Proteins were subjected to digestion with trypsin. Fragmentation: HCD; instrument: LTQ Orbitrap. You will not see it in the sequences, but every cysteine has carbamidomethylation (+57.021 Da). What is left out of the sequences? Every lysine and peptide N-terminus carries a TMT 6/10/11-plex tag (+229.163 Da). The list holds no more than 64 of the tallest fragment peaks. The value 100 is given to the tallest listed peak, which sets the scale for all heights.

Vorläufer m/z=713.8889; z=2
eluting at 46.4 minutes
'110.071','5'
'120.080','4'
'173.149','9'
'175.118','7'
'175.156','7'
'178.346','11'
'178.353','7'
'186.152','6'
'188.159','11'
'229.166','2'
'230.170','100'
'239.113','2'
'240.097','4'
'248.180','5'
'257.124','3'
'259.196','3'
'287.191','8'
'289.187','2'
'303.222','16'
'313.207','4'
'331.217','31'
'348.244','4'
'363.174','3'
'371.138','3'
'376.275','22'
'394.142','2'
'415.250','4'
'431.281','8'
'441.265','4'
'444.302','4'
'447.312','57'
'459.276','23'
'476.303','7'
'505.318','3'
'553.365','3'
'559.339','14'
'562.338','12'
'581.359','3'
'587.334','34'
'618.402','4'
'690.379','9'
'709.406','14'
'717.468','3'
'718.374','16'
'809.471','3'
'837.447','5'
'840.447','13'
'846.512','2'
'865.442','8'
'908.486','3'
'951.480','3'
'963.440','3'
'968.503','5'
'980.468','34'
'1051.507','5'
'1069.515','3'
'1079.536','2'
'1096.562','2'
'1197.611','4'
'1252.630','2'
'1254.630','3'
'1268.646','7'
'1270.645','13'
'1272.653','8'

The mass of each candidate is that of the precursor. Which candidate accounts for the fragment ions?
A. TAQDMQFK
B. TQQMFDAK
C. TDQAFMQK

The answer is B. Matching the b and y ions to the spectrum gives 4 for A, 14 for B and 4 for C.

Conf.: confident, 99%
Annotation:
- 120.080: imm(F)
- 230.170: cleaved tag
- 257.124: internal QQ
- 303.222: a1
- 331.217: b1
- 376.275: y1
- 394.142: internal MFD
- 431.281: a2
- 441.265: b2-H2O
- 447.312: y2
- 459.276: b2
- 559.339: a3
- 562.338: y3
- 587.334: b3
- 690.379: a4
- 709.406: y4
- 718.374: b4
- 837.447: a5
- 840.447: y5
- 865.442: b5
- 951.480: y6-NH3
- 963.440: b6-NH3
- 968.503: y6
- 980.468: b6
- 1051.507: b7
- 1079.536: y7-NH3
- 1096.562: y7